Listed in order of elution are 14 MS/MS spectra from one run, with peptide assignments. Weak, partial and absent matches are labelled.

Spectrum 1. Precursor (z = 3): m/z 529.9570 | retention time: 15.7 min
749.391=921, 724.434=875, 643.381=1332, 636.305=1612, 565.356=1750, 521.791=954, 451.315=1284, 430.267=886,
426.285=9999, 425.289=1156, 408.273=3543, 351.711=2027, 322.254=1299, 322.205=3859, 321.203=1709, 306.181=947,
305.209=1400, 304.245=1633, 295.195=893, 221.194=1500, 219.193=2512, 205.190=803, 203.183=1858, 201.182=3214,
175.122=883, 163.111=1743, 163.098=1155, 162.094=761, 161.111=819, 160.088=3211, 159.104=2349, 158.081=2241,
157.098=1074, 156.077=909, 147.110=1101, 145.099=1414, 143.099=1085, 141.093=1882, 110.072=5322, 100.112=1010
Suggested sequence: (itraq8)-ESDLHHGGK(itraq8)
How sure: moderate, 65%
What each peak is: immonium H 110.072, whole tag 305.209, y4++ 351.711, y1 451.315, y3 565.356, b3 636.305, b4 749.391

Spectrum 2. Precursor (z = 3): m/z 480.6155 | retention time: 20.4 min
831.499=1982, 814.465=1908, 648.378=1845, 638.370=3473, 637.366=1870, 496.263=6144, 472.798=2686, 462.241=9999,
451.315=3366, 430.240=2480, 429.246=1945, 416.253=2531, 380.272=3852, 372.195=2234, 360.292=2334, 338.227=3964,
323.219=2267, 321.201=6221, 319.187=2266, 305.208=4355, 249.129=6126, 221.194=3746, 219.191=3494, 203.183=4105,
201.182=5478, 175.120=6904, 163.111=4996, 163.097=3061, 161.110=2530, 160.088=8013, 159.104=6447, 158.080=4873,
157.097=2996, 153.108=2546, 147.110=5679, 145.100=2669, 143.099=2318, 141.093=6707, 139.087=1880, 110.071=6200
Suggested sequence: (itraq8)-REGALIPHSR
How sure: low, 40%
What each peak is: immonium H 110.071, y1 175.120, b5++ 416.253, b6++ 472.798, y4 496.263, b5-NH3 814.465, b5 831.499

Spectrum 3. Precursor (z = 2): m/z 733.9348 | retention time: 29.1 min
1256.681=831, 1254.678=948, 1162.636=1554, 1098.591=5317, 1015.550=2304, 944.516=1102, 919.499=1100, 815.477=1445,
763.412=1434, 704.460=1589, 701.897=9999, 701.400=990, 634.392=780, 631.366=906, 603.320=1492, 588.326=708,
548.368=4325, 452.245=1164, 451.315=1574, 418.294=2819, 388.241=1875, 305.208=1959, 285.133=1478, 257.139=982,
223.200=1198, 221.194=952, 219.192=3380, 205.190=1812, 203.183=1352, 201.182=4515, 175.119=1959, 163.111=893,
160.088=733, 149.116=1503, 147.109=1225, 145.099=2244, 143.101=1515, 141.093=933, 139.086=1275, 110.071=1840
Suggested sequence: (itraq8)-LTEN(deam)GVPK(itraq8)
How sure: high, 95%
What each peak is: whole tag 305.208, b1 418.294, y1 451.315, y2 548.368, y4 704.460, b4 763.412, b6 919.499

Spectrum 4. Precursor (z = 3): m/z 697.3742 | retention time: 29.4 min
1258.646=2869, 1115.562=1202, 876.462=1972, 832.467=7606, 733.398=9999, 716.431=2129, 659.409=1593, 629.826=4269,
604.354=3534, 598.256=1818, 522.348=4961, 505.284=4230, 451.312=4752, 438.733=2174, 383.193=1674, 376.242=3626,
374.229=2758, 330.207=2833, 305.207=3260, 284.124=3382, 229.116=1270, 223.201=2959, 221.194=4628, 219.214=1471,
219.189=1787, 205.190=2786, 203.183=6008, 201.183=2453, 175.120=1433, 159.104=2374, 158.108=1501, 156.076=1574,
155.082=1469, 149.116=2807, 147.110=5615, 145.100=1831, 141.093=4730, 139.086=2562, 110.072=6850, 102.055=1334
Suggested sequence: (itraq8)-AEVEVPGEVC(cam)GHAK(itraq8)
How sure: very high, 99%
What each peak is: immonium E 102.055, immonium H 110.072, internal-PG 155.082, internal-EV 229.116, internal-PGE 284.124, y3++ 330.207, b1 376.242, y5++ 438.733, y1 451.312, b2 505.284, y2 522.348, b3 604.354, y9++ 629.826, y3 659.409, y4 716.431, b4 733.398, b5 832.467, y5 876.462, b8 1115.562, y9 1258.646

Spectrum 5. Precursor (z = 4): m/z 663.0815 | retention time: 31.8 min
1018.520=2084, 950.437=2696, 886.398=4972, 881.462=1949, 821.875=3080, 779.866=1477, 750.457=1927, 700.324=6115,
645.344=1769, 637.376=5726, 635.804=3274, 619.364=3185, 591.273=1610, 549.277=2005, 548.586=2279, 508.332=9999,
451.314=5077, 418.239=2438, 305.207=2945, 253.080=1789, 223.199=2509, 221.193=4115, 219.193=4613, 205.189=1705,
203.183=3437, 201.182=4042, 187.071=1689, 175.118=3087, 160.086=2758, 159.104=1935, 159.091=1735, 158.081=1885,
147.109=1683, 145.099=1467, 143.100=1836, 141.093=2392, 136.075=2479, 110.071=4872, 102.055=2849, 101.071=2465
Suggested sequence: (itraq8)-GQEYVHHN(deam)EWGEQLEGK(itraq8)
How sure: high, 95%
What each peak is: immonium Q 101.071, immonium E 102.055, immonium H 110.071, immonium Y 136.075, immonium W 159.091, internal-GE 187.071, y1 451.314, y2 508.332, b12+++ 591.273, y3-H2O 619.364, b8++ 635.804, y3 637.376, b9++ 700.324, y4 750.457, b11++ 821.875, b5 881.462, b12++ 886.398, b13++ 950.437, b6 1018.520

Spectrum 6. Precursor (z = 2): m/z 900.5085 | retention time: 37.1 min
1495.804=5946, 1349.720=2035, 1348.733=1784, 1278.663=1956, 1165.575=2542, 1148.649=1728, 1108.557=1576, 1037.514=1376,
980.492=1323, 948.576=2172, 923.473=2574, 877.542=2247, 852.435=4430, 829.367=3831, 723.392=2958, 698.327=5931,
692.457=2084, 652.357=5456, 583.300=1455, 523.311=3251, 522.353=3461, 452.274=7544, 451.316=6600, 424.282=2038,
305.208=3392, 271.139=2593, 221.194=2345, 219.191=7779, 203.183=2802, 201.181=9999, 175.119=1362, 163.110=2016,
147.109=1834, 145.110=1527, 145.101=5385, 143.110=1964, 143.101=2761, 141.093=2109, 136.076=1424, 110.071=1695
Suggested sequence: (itraq8)-FAEAEAGGAGLAK(itraq8)
How sure: very high, 99%
What each peak is: a1 424.282, y1 451.316, b1 452.274, y2 522.353, b2 523.311, b3 652.357, y4 692.457, b4 723.392, b5 852.435, y7 877.542, b6 923.473, y8 948.576, b7 980.492, b8 1037.514, b9 1108.557, y10 1148.649, b10 1165.575, b11 1278.663, y12 1348.733

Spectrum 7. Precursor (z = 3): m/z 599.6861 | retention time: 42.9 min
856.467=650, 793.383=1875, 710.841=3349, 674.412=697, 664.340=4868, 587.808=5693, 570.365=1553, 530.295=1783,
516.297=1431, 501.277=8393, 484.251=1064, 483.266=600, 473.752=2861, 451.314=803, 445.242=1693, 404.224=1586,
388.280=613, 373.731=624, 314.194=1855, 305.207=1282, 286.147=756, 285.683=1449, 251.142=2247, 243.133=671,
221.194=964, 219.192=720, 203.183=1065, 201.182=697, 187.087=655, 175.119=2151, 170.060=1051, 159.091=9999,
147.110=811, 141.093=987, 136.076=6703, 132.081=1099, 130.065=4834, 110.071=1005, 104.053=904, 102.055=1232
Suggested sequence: (itraq8)-AINAIPEFEGK(itraq8)
How sure: very low, 25%
Other contenders: (itraq8)-AK(itraq8)GRAQQSEGR picked at isotope +1 (very low, 20%)
Different peptides fit this precursor.
What each peak is (first sequence): immonium E 102.055, y1 451.314, b4 674.412

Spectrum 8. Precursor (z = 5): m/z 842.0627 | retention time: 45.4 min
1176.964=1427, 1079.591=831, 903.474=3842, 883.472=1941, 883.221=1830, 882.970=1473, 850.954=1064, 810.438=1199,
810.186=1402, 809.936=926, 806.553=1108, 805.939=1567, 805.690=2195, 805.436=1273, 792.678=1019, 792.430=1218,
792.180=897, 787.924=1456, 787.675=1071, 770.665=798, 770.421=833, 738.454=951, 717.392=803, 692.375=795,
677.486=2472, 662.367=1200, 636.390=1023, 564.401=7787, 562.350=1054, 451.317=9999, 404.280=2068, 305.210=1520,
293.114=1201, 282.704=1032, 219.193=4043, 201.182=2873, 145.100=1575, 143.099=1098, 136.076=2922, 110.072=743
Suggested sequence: (itraq8)-VGTPEDPEK(itraq8)YDELHK(itraq8)DVVNSAYEIIK(itraq8) picked at isotope +1
How sure: low, 45%
Other contenders: (itraq8)-VGTPEDPEK(itraq8)YDELHK(itraq8)DVVN(deam)SAYEIIK(itraq8) (low, 45%)
The extra dalton could be deamidation or an isotope peak.
What each peak is (first sequence): immonium H 110.072, immonium Y 136.076, y2++ 282.704, internal-YE 293.114, whole tag 305.210, b1 404.280, y1 451.317, b3 562.350, y2 564.401, y9-NH3++ 662.367, y3 677.486, b5-H2O 770.421, b6 903.474, b21+++ 1079.591, b23+++ 1176.964

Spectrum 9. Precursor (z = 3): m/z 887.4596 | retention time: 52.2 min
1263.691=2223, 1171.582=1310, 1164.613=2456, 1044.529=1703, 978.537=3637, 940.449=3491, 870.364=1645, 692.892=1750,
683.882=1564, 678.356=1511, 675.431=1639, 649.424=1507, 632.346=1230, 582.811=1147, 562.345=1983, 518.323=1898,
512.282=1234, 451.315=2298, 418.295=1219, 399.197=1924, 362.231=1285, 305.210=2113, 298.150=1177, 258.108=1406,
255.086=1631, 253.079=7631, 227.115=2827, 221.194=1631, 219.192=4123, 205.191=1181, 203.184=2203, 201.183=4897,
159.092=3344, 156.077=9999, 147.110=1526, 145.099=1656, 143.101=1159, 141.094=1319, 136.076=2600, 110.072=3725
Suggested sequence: (itraq8)-GGVC(cam)FDLTDEQK(itraq8)EIQELA
How sure: moderate, 75%
What each peak is: whole tag 305.210, b1 362.231, b3 518.323, b4 678.356, b6 940.449, b13++ 1044.529

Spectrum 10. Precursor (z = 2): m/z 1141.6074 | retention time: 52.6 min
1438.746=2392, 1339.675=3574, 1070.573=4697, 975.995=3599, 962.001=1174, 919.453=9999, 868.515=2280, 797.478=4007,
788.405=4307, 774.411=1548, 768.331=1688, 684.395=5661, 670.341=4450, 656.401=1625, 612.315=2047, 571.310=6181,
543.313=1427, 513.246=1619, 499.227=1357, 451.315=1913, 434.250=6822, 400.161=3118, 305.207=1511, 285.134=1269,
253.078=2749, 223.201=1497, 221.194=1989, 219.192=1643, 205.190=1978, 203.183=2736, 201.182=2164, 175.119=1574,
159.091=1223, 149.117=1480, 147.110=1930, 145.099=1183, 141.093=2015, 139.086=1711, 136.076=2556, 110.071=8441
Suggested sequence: (itraq8)-EHIIASDGPDVHFDLVTL
How sure: very high, 99%
What each peak is: immonium H 110.071, internal-HF 285.134, internal-HFD 400.161, b1 434.250, internal-DVHF 499.227, internal-HFDL 513.246, a2 543.313, b2 571.310, a3 656.401, b10++ 670.341, b3 684.395, b12++ 788.405, b4 797.478, b5 868.515, b14++ 919.453, b15++ 975.995, b7 1070.573, b10 1339.675, b11 1438.746

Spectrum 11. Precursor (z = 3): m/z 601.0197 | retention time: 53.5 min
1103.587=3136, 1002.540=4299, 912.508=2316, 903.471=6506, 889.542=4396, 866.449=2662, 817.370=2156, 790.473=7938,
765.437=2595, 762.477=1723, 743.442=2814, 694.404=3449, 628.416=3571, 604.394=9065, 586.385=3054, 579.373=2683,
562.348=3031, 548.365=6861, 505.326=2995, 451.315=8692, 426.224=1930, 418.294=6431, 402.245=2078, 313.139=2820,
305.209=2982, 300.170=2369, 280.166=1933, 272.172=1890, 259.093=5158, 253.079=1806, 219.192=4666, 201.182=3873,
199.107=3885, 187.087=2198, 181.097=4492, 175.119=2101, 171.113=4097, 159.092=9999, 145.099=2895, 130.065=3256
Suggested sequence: (itraq8)-LSVWVFADQK(itraq8)
How sure: very high, 99%
What each peak is: immonium W 159.092, whole tag 305.209, b1 418.294, y1 451.315, b2 505.326, y2-NH3 562.348, y2 579.373, b3-H2O 586.385, b3 604.394, y3 694.404, a4 762.477, y4 765.437, b4 790.473, b5 889.542, y5 912.508

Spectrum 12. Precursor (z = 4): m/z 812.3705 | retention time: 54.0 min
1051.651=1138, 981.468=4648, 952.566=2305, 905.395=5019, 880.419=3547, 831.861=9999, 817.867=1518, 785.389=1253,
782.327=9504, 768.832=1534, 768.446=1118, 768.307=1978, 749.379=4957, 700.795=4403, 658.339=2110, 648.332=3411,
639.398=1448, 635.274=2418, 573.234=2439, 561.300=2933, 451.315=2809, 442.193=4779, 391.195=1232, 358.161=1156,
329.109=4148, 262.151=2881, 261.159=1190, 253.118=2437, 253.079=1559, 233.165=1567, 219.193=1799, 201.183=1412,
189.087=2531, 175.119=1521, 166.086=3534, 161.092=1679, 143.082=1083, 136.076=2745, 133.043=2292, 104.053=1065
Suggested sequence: (itraq8)-ESHPHDM(ox)N(deam)MYVFIEDVTMTSGIESR
How sure: moderate, 65%
Other contenders: (itraq8)-ESHP(ox)HDMN(deam)MYVFIEDVTMTSGIESR (very low, 20%); (itraq8)-ESHPHDMN(deam)M(ox)YVFIEDVTMTSGIESR (very low, 5%); (itraq8)-ESHPH(ox)DMN(deam)MYVFIEDVTMTSGIESR (very low, 5%)
Positional isomers that this scan does not fully resolve.
What each peak is (first sequence): immonium M 104.053, immonium Y 136.076, internal-TS-CO 161.092, y1 175.119, internal-TS 189.087, internal-FI-CO 233.165, internal-FI 261.159, y2 262.151, internal-IED 358.161, y3 391.195, y5 561.300, b8++ 635.274, y6 648.332, b3 658.339, b9++ 700.795, y7 749.379, b10++ 782.327, b11++ 831.861, y8 880.419, b12++ 905.395, y9 981.468

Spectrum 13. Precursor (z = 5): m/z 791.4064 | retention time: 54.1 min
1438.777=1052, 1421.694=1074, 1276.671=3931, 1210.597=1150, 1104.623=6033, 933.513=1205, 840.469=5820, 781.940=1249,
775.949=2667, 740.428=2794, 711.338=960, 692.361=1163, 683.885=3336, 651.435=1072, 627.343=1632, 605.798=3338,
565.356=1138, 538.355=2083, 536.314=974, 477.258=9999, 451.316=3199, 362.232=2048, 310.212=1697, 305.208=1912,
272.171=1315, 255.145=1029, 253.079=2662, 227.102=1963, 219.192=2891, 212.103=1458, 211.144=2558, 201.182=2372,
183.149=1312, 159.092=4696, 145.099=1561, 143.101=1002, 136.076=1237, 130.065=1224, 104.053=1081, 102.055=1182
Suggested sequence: (itraq8)-K(itraq8)EEEELIAEWMPEPLVPNPPPEDHPALHT
How sure: high, 90%
What each peak is: y1-H2O 102.055, immonium M 104.053, immonium W 159.092, internal-PLV 310.212, y11++ 605.798, b5++ 627.343, b6++ 683.885, y13++ 711.338, b7++ 740.428, b8++ 775.949, b9++ 840.469, b10++ 933.513, y11 1210.597, y13 1421.694

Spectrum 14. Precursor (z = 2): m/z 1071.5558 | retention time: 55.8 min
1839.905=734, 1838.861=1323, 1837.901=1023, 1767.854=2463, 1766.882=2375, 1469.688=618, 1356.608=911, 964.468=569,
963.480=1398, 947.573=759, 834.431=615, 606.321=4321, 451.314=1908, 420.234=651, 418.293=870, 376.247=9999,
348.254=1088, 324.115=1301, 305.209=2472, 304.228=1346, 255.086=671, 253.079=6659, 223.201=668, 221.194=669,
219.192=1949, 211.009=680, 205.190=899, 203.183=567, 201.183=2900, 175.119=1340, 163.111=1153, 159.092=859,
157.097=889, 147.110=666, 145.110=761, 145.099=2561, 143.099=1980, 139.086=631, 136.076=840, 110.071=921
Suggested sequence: (itraq8)-APSIIFMDEIDSIGSSR
How sure: high, 90%
What each peak is: y1 175.119, a1 348.254, b1 376.247, y6 606.321, y8 834.431, y9 963.480, y12 1356.608, y13 1469.688, y16 1766.882

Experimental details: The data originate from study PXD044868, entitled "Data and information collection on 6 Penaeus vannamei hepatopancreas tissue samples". The sample comes from Penaeus vannamei. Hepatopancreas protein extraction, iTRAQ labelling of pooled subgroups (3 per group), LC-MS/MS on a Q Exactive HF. The enzyme used for digestion was trypsin. Spectra were acquired on Q Exactive HF.